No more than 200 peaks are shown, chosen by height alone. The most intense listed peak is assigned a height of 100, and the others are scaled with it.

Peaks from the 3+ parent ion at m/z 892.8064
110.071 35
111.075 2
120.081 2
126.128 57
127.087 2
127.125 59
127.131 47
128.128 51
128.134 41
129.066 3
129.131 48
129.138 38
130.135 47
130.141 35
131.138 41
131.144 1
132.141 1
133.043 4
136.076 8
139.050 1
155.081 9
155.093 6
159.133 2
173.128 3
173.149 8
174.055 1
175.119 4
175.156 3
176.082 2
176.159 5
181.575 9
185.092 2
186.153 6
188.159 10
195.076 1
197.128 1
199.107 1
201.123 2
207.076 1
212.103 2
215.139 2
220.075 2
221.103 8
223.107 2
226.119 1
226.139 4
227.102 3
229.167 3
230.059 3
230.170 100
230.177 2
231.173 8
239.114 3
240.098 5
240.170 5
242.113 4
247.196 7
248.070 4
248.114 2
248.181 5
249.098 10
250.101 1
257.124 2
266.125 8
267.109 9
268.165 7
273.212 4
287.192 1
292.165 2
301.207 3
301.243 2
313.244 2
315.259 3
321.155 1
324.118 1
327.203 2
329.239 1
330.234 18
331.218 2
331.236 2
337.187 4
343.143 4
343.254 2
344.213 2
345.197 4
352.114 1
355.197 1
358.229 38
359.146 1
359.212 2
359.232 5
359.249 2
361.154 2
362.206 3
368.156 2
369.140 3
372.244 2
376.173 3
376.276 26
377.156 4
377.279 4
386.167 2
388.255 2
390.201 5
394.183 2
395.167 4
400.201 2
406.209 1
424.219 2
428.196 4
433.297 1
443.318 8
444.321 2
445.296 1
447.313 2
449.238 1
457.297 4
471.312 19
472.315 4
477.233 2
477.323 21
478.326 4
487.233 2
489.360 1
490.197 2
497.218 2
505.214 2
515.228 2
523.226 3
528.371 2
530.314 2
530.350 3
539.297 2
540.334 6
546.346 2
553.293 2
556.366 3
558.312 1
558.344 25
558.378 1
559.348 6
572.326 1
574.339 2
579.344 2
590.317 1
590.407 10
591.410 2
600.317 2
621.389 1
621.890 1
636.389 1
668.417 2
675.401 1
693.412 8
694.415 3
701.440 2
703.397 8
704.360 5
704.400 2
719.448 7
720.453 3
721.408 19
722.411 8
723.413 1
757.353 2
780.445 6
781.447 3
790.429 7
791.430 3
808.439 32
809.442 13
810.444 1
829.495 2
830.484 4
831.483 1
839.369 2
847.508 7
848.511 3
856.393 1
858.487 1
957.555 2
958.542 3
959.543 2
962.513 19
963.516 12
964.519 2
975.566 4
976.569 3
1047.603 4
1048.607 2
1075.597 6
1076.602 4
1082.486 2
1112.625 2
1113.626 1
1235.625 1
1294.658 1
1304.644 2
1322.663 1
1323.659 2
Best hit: (+229.16)-QISYSPGIC(+57.02)SIEHQQEITK(+229.16) (firm, 99%)
PTMs: a TMT 6/10/11-plex tag on the N-terminus, carbamidomethylation on C9 and a TMT 6/10/11-plex tag on K19; Elemental formula: C111[13C]8H192N28[15N]2O37S; Explained intensity: 83%; Protein: Serine/threonine-protein kinase MRCK alpha (Cdc42bpa, Q3UU96); Location: 670-688; Precursor neutral mass: 2675.397 Da; Order taken from the database: P6-G7, I11-E12
Labelled peaks: 110.071 (Imm-H) | 111.075 (Imm-H isotope) | 126.128 (tag reporter) | 127.087 (PG-28 internal) | 127.125 (tag reporter) | 127.131 (tag reporter) | 128.128 (tag reporter) | 128.134 (tag reporter) | 129.131 (tag reporter) | 129.138 (tag reporter) | 130.135 (tag reporter) | 130.141 (tag reporter) | 131.138 (tag reporter) | 131.144 (tag reporter) | 132.141 (tag reporter isotope) | 133.043 (Imm-C(cam)) | 136.076 (Imm-Y) | 155.081 (PG internal) | 173.128 (IS-28 internal) | 185.092 (SP internal) | 197.128 (IT-18 internal) | 201.123 (IS internal) | 215.139 (IT internal) | 220.075 (C(+57.02)S-28 internal) | 230.059 (C(+57.02)S-18 internal) | 230.170 (tag ion) | 231.173 (tag ion isotope) | 239.114 (EH-28 internal) | 242.113 (SPG internal) | 248.070 (C(+57.02)S internal) | 249.098 (EH-18 internal) | 250.101 (EH-18 internal isotope) | 257.124 (QQ internal) | 266.125 (HQ internal) | 267.109 (EH internal) | 268.165 (PGI internal) | 287.192 (y3-17^2) | 330.234 (a1) | 331.236 (a1 isotope) | 343.143 (IC(+57.02)S-18 internal) | 355.197 (SPGI internal) | 358.229 (b1) | 359.232 (b1 isotope) | 359.249 (y1-17) | 361.154 (IC(+57.02)S internal) | 368.156 (QQE-18 internal) | 376.276 (y1) | 377.156 (EHQ-18 internal) | 377.279 (y1 isotope) | 386.167 (QQE internal) | 394.183 (HQQ internal) | 395.167 (EHQ internal) | 428.196 (PGIC(+57.02) internal) | 443.318 (a2) | 444.321 (a2 isotope) | 471.312 (b2) | 472.315 (b2 isotope) | 477.323 (y2) | 478.326 (y2 isotope) | 490.197 (C(+57.02)SIE internal) | 515.228 (PGIC(+57.02)S internal) | 523.226 (EHQQ internal) | 530.350 (a3) | 540.334 (b3-18) | 558.344 (b3) | 559.348 (b3 isotope) | 590.407 (y3) | 591.410 (y3 isotope) | 693.412 (a4) | 694.415 (a4 isotope) | 701.440 (y4-18) | 703.397 (b4-18) | 704.400 (b4-18 isotope) | 719.448 (y4) | 720.453 (y4 isotope) | 721.408 (b4) | 722.411 (b4 isotope) | 723.413 (b4 2nd isotope) | 780.445 (a5) | 781.447 (a5 isotope) | 790.429 (b5-18) | 791.430 (b5-18 isotope) | 808.439 (b5) | 809.442 (b5 isotope) | 810.444 (b5 2nd isotope) | 829.495 (y5-18) | 830.484 (y5-17) | 831.483 (y5-17 isotope) | 847.508 (y5) | 848.511 (y5 isotope) | 957.555 (y6-18) | 958.542 (y6-17) | 959.543 (y6-17 isotope) | 962.513 (b7) | 963.516 (b7 isotope) | 964.519 (b7 2nd isotope) | 975.566 (y6) | 976.569 (y6 isotope) | 1047.603 (a8) | 1048.607 (a8 isotope) | 1075.597 (b8) | 1076.602 (b8 isotope) | 1112.625 (y7) | 1113.626 (y7 isotope) | 1235.625 (b9) | 1294.658 (a10) | 1304.644 (b10-18) | 1322.663 (b10) | 1323.659 (b10 isotope)

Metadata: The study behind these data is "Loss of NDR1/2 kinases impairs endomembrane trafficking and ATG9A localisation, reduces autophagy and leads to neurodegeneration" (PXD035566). The sample comes from Mus musculus. Sample conditions: strain: C57BL/6J background; material: hippocampus; time: postnatal day 20; extract: total proteome (phospho-enrichment flow-through), high-pH reversed-phase fraction; tmt mix: 5 control and 5 Ndr1/2 double knockout hippocampi; fraction: high-pH fraction 4. The proteins underwent trypsin digestion. Spectra from Orbitrap Eclipse, fragmentation method HCD.